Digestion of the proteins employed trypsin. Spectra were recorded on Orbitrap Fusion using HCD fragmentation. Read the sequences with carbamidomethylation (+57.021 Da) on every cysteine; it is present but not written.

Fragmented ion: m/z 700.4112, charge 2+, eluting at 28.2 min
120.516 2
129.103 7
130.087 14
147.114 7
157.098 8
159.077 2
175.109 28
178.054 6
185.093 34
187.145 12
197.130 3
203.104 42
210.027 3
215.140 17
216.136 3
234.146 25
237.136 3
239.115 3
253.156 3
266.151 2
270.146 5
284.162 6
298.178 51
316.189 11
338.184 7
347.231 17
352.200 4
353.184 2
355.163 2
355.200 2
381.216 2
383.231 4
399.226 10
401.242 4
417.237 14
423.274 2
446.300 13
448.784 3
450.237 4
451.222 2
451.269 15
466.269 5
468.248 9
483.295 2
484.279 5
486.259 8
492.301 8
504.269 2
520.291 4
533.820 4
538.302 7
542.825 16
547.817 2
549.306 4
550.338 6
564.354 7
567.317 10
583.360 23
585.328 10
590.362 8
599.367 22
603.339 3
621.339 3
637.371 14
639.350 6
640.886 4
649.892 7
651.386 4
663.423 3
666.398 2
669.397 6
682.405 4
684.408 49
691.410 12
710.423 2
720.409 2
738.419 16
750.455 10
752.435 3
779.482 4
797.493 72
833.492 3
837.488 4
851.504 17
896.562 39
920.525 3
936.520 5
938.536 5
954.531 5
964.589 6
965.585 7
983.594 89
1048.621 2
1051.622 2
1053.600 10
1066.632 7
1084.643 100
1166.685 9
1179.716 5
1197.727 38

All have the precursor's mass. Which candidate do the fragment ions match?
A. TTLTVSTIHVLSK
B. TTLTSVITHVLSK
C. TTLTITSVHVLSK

Option B, TTLTSVITHVLSK.

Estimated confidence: 99%
Assigned peaks: 1084.643 -> y10+ | 983.594 -> y9+ | 797.493 -> y7+ | 298.178 -> b3-H2O+ | 684.408 -> y6+ | 203.104 -> b2+ | 896.562 -> y8+ | 1197.727 -> y11+ | 185.093 -> b2-H2O+ | 175.109 -> a2+ | 234.146 -> y2+ | 583.360 -> y5+ | 599.367 -> y11++ | 215.140 -> internal TL | 347.231 -> y3+ | 542.825 -> y10++ | 451.269 -> internal VITH | 130.087 -> y1-NH3+ | 417.237 -> b4+ | 446.300 -> y4+ | 187.145 -> internal TL-CO | 691.410 -> parent-H2O++ | 316.189 -> b3+ | 1053.600 -> b10+ | 399.226 -> b4-H2O+ | 585.328 -> b6-H2O+ | 1166.685 -> b11+ | 492.301 -> y9++ | 590.362 -> y11-H2O++ | 486.259 -> b5-H2O+ | 147.114 -> y1+ | 1066.632 -> y10-H2O+ | 338.184 -> internal THV | 649.892 -> y12++ | 965.585 -> y9-H2O+ | 129.103 -> y1-H2O+ | 954.531 -> b9+ | 1179.716 -> y11-H2O+ | 936.520 -> b9-H2O+ | 352.200 -> internal ITH | 640.886 -> y12-H2O++ | 779.482 -> y7-H2O+ | 533.820 -> y10-H2O++ | 401.242 -> internal LTSV | 216.136 -> y2-H2O+ | 197.130 -> internal TL-H2O | 603.339 -> b6+ | 237.136 -> internal HV | 239.115 -> internal TH | 448.784 -> y8++ | 483.295 -> y9-H2O++ | 666.398 -> y6-H2O+ | 504.269 -> b5+